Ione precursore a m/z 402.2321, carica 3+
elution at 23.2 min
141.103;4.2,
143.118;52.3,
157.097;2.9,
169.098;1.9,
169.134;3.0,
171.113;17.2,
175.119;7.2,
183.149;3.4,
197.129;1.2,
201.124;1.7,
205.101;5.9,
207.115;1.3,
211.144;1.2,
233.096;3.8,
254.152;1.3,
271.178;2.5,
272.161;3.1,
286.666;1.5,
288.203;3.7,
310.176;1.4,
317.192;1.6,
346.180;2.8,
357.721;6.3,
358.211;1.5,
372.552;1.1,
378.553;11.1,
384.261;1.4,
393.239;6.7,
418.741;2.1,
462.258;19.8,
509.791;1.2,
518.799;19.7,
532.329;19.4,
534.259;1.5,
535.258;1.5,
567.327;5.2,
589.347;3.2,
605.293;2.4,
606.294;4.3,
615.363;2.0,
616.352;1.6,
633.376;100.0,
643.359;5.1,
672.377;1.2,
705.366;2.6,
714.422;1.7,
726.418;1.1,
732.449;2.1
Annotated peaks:
175.12  y1
418.74  y7^2
462.26  y8^2
518.80  y9^2
567.33  y10^2
378.55  y10^3
169.10  b2
672.38  y6-17
509.79  y9-18^2
141.10  a2
ID: APLSFSSALRR
Reliability: confident
Not ruled out: -
Elemental formula: C53H89N17O15 | Theoretical neutral mass: 1203.6724 Da | Error: +1.7 ppm | Intensity explained: 21% | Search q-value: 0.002 | Protein: DNA-directed RNA polymerase subunit Rpo3 (rpoD, Q6LXM8) | Protein positions: 7-17
Further peaks fit a co-eluting peptide: AVTMLIR, charge 2, m/z 402.25; its peaks: b2 171.11, b3 272.16, y2 288.20, y4 532.33, y5 633.38, y6 732.45

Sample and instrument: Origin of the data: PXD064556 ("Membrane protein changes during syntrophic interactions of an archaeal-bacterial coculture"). Species listed for the study: Nitratidesulfovibrio vulgaris str. Hildenborough and Methanococcus maripaludis S2. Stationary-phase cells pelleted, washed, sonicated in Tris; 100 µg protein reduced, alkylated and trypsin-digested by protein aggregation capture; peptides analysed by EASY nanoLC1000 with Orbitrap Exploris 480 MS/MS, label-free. Sample conditions: treatment: monoculture; material: whole cells; medium: CCMA medium, anaerobic, 37 °C; time: stationary phase. Enzyme: trypsin. Mass spectrometer: Orbitrap Exploris 480. Fragmentation method: HCD.